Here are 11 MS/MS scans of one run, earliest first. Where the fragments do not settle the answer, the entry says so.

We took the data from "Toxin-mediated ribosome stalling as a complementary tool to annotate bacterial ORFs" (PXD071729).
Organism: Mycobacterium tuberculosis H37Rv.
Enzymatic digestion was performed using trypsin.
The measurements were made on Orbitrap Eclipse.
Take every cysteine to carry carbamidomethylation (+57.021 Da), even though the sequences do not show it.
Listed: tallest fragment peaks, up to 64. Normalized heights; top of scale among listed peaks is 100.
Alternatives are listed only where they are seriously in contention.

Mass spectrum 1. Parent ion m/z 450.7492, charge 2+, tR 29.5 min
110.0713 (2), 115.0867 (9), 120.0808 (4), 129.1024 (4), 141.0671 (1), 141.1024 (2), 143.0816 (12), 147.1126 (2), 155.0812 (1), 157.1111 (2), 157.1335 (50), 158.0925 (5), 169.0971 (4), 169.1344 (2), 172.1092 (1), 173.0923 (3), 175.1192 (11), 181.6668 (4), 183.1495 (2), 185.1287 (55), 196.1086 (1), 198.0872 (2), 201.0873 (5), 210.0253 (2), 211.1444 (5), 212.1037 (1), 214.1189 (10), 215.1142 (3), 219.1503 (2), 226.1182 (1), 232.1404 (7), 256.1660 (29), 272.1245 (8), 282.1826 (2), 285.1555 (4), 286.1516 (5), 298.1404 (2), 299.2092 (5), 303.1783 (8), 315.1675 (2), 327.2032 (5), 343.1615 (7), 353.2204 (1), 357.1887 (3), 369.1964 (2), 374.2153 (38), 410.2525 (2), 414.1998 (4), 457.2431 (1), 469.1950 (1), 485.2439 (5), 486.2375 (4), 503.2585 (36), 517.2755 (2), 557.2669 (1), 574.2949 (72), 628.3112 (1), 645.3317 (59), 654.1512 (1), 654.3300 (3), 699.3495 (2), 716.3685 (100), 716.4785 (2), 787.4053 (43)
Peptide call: LAAAAEAAGR
Estimated probability: 99%
Formula: C37H65N13O13
Monoisotopic mass: 899.4825 Da
Mass error: +1.5 ppm
Cleavages seen: 9 of 9
Taxon: Mycobacterium tuberculosis
Peaks accounted for: AA-CO internal = 115.0867, AA internal = 143.0816, a2 = 157.1335, y1-NH3 = 158.0925, AE-CO internal = 173.0923, y1 = 175.1192, b2 = 185.1287, AE internal = 201.0873, AAA internal = 214.1189, y2-NH3 = 215.1142, y2 = 232.1404, b3 = 256.1660, AAE internal = 272.1245, AAAA internal = 285.1555, y3-NH3 = 286.1516, a4 = 299.2092, y3 = 303.1783, b4 = 327.2032, AAAE internal = 343.1615, y4-NH3 = 357.1887, y4 = 374.2153, y5-H2O = 485.2439, y5 = 503.2585, y6-NH3 = 557.2669, y6 = 574.2949, y7-NH3 = 628.3112, y7 = 645.3317, y8-NH3 = 699.3495, y8 = 716.3685, y9 = 787.4053

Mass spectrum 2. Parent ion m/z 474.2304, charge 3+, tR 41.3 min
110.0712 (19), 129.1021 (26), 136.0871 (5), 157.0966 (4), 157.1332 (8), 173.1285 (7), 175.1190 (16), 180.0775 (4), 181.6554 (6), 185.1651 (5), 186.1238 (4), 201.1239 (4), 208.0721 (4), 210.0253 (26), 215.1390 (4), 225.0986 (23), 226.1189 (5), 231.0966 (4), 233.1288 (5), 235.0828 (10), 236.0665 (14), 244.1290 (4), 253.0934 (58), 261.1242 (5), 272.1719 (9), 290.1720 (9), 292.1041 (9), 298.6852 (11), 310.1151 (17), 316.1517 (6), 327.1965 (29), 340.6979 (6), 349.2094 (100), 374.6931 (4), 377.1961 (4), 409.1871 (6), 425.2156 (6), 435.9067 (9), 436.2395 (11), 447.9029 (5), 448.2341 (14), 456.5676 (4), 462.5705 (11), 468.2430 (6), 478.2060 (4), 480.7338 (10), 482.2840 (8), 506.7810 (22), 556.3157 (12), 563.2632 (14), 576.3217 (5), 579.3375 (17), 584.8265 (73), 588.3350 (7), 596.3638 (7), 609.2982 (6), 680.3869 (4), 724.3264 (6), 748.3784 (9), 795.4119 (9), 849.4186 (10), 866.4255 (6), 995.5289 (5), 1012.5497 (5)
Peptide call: EEALETGKDAMAR
Estimated probability: 90%
Formula: C57H97N17O23S
Monoisotopic mass: 1419.6664 Da
Mass error: +2.1 ppm
Cleavages seen: 6 of 12
Taxon: Mycobacterium tuberculosis
Peaks accounted for: y1 = 175.1190, a2 = 231.0966, y7^2 = 374.6931, y3 = 377.1961, y8^2 = 425.2156, y4 = 448.2341, y9-H2O^2 = 480.7338, y5 = 563.2632, y7 = 748.3784, y8 = 849.4186

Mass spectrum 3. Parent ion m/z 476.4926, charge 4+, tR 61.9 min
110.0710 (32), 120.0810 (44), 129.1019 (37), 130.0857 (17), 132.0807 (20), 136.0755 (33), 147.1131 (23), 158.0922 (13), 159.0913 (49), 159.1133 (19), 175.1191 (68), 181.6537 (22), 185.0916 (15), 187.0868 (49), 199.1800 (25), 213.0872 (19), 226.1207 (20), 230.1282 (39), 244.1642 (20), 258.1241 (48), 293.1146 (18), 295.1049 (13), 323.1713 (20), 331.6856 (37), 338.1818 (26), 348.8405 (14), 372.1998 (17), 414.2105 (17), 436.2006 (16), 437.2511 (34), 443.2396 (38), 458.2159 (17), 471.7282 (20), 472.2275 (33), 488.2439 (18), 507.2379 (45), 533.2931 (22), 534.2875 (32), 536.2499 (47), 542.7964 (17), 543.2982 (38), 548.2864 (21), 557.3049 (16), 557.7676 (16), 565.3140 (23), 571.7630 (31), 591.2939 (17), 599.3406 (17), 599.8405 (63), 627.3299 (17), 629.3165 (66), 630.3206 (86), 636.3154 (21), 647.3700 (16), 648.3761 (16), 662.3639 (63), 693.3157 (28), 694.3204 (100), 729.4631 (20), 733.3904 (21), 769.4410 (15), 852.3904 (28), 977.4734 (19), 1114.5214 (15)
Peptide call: VPDAGHLVHDEAPQVYR
Estimated probability: 99%
Formula: C84H127N25O26
Monoisotopic mass: 1901.9384 Da
Mass error: +1.5 ppm
Cleavages seen: 8 of 16
Taxon: Mycobacterium tuberculosis
Peaks accounted for: imm H = 110.0710, imm Y = 136.0755, y1-NH3 = 158.0922, y1 = 175.1191, y5-NH3^2 = 323.1713, y5^2 = 331.6856, y2 = 338.1818, y3 = 437.2511, y4-NH3 = 548.2864, y9^2 = 557.7676, y4 = 565.3140, y5 = 662.3639, y6 = 733.3904, y8 = 977.4734, y9 = 1114.5214

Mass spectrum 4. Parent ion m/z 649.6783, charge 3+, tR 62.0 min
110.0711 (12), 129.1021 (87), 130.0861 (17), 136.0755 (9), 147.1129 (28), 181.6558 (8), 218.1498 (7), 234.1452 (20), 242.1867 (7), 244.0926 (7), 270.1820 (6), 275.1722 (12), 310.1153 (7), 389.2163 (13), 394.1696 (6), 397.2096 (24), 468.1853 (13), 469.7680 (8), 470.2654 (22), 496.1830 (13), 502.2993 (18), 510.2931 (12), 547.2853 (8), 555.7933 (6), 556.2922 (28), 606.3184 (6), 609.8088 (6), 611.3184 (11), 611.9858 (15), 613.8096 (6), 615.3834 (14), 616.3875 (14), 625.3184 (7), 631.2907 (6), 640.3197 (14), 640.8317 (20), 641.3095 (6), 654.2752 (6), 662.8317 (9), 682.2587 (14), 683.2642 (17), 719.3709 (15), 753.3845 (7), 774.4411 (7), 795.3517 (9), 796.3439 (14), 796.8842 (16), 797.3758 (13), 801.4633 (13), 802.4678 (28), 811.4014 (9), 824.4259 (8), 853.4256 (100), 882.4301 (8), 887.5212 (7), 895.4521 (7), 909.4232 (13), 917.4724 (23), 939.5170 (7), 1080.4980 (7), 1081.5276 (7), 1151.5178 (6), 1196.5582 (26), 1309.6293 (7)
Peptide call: IKIERPDAEAAQDIYSK
Estimated probability: 99%
Formula: C85H139N23O29
Monoisotopic mass: 1946.0109 Da
Mass error: +1.1 ppm
Cleavages seen: 10 of 16
Taxon: Mycobacterium tuberculosis
Peaks accounted for: y1-H2O = 129.1021, y1-NH3 = 130.0861, imm Y = 136.0755, y1 = 147.1129, y2 = 234.1452, b2 = 242.1867, y3 = 397.2096, y4 = 510.2931, y16^3 = 611.9858, y5 = 625.3184, b13^2 = 719.3709, y6 = 753.3845, y14^2 = 796.8842, y15^2 = 853.4256, y8 = 895.4521, y16^2 = 917.4724
Probable second peptide in the scan: ADGDHWILNGAK/2 at m/z 648.82, with y2 = 218.1498, b3 = 244.0926, y3 = 275.1722, y4 = 389.2163, b5 = 496.1830, y5 = 502.2993, y6 = 615.3834, b6 = 682.2587, y7 = 801.4633

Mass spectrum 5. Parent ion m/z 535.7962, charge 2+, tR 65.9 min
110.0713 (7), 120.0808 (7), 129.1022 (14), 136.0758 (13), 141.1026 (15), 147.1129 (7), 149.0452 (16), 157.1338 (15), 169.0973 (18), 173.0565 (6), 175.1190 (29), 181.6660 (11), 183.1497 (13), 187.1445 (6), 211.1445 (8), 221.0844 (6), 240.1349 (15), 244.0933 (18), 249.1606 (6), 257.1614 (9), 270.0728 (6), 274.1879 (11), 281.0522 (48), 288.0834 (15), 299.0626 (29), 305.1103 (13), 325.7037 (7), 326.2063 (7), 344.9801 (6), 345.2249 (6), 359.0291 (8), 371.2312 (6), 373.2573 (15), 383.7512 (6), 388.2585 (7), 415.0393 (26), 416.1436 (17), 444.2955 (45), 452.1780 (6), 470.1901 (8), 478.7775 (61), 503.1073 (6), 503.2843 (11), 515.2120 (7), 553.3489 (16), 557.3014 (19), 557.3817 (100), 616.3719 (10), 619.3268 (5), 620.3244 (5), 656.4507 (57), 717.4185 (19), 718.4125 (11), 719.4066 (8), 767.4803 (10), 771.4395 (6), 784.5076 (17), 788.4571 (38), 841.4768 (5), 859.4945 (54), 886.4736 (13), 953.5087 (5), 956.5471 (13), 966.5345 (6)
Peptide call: ALDTLPDAVR
Estimated probability: 90%
Formula: C46H79N13O16
Monoisotopic mass: 1069.5768 Da
Mass error: +1.0 ppm
Cleavages seen: 6 of 9
Taxon: Mycobacterium tuberculosis
Peaks accounted for: a2 = 157.1338, y1 = 175.1190, y2-NH3 = 257.1614, y2 = 274.1879, y3 = 345.2249, y5 = 557.3014, y7 = 771.4395, y8 = 886.4736
Probable second peptide in the scan: LPAATIDQLK/2 at m/z 535.32, with y1 = 147.1129, b2 = 211.1445, y3 = 388.2585, y4 = 503.2843, y5 = 616.3719, y6 = 717.4185, y7 = 788.4571, y8 = 859.4945, y9 = 956.5471

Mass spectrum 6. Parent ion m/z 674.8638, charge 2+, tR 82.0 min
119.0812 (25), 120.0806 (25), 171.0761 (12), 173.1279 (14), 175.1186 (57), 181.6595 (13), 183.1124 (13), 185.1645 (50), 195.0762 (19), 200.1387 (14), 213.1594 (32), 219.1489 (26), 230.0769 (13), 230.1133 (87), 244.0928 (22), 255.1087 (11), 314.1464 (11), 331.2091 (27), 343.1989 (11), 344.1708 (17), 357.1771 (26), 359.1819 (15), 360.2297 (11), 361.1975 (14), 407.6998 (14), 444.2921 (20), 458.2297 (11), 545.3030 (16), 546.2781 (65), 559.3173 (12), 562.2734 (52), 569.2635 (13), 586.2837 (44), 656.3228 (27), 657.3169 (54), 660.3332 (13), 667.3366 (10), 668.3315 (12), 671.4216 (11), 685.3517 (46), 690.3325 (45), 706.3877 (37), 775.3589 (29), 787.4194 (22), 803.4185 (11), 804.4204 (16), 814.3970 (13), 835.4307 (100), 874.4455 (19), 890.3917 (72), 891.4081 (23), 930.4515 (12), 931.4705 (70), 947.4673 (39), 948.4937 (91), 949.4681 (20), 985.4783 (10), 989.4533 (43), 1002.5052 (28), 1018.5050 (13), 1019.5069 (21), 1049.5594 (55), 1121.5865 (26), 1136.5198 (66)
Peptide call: QVTDAYLAQLAR
Estimated probability: 65%
Peaks accounted for: y1 = 175.1186, a2 = 200.1387, y6 = 671.4216, y10 = 1121.5865
Probable second peptide in the scan: LVFVDDDVDVGR/2 at m/z 674.84, with b2 = 213.1594, y3 = 331.2091, b3 = 360.2297, y5 = 545.3030, y6 = 660.3332, y7 = 775.3589, y9 = 989.4533, y10 = 1136.5198

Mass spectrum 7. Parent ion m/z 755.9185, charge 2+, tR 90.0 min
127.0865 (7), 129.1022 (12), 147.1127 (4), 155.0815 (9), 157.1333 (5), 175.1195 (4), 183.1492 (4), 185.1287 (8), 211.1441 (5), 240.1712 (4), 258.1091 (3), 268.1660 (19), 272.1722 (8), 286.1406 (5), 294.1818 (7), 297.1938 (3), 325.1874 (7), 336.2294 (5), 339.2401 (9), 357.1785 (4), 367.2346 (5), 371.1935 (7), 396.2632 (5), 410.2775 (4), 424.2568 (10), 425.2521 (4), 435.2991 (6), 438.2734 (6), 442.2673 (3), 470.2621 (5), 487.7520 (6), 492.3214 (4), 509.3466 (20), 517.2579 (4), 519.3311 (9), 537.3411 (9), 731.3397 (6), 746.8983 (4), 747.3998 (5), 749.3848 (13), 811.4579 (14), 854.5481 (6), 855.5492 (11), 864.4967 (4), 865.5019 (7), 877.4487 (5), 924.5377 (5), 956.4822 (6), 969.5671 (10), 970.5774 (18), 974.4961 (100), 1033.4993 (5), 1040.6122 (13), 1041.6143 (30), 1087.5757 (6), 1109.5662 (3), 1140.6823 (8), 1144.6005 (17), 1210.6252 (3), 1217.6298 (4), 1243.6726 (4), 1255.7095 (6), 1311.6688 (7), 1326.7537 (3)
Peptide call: GPLVGIPGAPSSFSPK
Estimated probability: 99%
Formula: C70H111N17O20
Monoisotopic mass: 1509.8191 Da
Mass error: +2.2 ppm
Cleavages seen: 8 of 15
Taxon: Mycobacterium tuberculosis
Peaks accounted for: a2 = 127.0865, y1-H2O = 129.1022, y1 = 147.1127, b2 = 155.0815, PL-CO internal = 183.1492, PL internal = 211.1441, a3 = 240.1712, b3 = 268.1660, GIPG internal = 325.1874, a4 = 339.2401, b4 = 367.2346, a5 = 396.2632, b5 = 424.2568, y10^2 = 487.7520, a6 = 509.3466, b6-H2O = 519.3311, b6 = 537.3411, precursor-NH3^2 = 747.3998, y7 = 749.3848, y9 = 877.4487, y10-H2O = 956.4822, y10 = 974.4961, y11 = 1087.5757, y12 = 1144.6005, y13 = 1243.6726
Probable second peptide in the scan: LAADVADVPTVVIAR/2 at m/z 755.44, with y1 = 175.1195, b2 = 185.1287, b4 = 371.1935, b5 = 470.2621, y8 = 854.5481, y10 = 1040.6122

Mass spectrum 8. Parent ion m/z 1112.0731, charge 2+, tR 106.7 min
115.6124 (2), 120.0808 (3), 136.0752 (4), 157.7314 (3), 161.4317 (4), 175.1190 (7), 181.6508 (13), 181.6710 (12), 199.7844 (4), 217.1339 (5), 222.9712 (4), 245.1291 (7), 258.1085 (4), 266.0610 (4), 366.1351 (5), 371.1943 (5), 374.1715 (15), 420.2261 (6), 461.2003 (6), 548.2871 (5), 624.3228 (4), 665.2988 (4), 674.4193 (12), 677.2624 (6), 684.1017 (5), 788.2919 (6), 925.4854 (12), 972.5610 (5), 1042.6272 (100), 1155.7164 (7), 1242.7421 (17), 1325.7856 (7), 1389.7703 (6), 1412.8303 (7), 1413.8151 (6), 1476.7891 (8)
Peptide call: SANTPFESM(+15.99)SLPATVTATLLR
Estimated probability: 90%
Formula: C96H159N25O33S
Monoisotopic mass: 2222.1253 Da
Mass error: +2.9 ppm
Cleavages seen: 8 of 20
Taxon: Mycobacterium tuberculosis
Peaks accounted for: imm F = 120.0808, y1 = 175.1190, a3 = 245.1291, b4 = 374.1715, PFES internal = 461.2003, y6 = 674.4193, y17^2 = 925.4854, y10 = 1042.6272, y11 = 1155.7164, y12 = 1242.7421, y13-CH4SO = 1325.7856, y13 = 1389.7703, y14 = 1476.7891

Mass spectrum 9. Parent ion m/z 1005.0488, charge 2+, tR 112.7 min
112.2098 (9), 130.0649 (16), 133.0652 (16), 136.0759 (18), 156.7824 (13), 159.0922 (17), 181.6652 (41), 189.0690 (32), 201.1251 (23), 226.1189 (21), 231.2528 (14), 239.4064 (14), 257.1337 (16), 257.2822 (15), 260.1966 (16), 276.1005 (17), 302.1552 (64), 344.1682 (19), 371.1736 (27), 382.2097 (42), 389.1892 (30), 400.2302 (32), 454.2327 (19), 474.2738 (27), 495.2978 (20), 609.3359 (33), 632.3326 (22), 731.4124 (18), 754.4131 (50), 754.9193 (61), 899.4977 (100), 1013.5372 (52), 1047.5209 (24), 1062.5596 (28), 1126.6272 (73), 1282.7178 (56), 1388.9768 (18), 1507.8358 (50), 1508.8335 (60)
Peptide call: MGLLSPQGVINPAVADWIK
Estimated probability: 95%
Formula: C92H149N23O25S
Monoisotopic mass: 2008.0816 Da
Mass error: +0.7 ppm
Cleavages seen: 10 of 18
Taxon: Mycobacterium tuberculosis
Peaks accounted for: imm W = 159.0922, b2 = 189.0690, LS internal = 201.1251, PQ internal = 226.1189, y2 = 260.1966, b3 = 302.1552, PQGV internal = 382.2097, PAVAD internal = 454.2327, PQGVIN internal = 609.3359, y5 = 632.3326, y6 = 731.4124, y14^2 = 754.4131, y14^2 13C = 754.9193, y8 = 899.4977, y9 = 1013.5372, y10 = 1126.6272, y12 = 1282.7178, y14 = 1507.8358, y14 13C = 1508.8335

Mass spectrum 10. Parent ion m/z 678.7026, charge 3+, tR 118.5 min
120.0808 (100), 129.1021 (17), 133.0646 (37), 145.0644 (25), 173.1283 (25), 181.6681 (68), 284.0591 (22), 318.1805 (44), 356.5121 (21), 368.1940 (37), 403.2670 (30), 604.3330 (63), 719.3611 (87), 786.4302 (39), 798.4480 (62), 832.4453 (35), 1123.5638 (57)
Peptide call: IGFLPAAQLGSFLDGTADLK
Estimated probability: 90%
Formula: C94H148N22O28
Monoisotopic mass: 2033.0833 Da
Mass error: +1.3 ppm
Cleavages seen: 6 of 19
Taxon: Mycobacterium tuberculosis
Peaks accounted for: imm F = 120.0808, y1-H2O = 129.1021, b3 = 318.1805, PAAQ internal = 368.1940, y6 = 604.3330, y7 = 719.3611, b8 = 798.4480, y8 = 832.4453, y11 = 1123.5638

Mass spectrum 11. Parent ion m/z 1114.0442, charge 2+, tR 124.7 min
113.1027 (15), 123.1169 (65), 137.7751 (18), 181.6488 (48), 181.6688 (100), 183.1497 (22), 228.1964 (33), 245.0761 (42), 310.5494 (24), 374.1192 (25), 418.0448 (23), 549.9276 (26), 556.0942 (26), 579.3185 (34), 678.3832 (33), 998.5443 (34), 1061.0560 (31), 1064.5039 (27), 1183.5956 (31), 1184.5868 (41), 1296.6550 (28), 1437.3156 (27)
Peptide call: DEEAPIFEIADYGVVGDLFK
Estimated probability: 90%
Formula: C103H151N21O34
Monoisotopic mass: 2226.0732 Da
Mass error: +0.3 ppm
Cleavages seen: 5 of 19
Taxon: Mycobacterium tuberculosis
Peaks accounted for: b2 = 245.0761, b3 = 374.1192, y5 = 579.3185, y6 = 678.3832, y11 = 1183.5956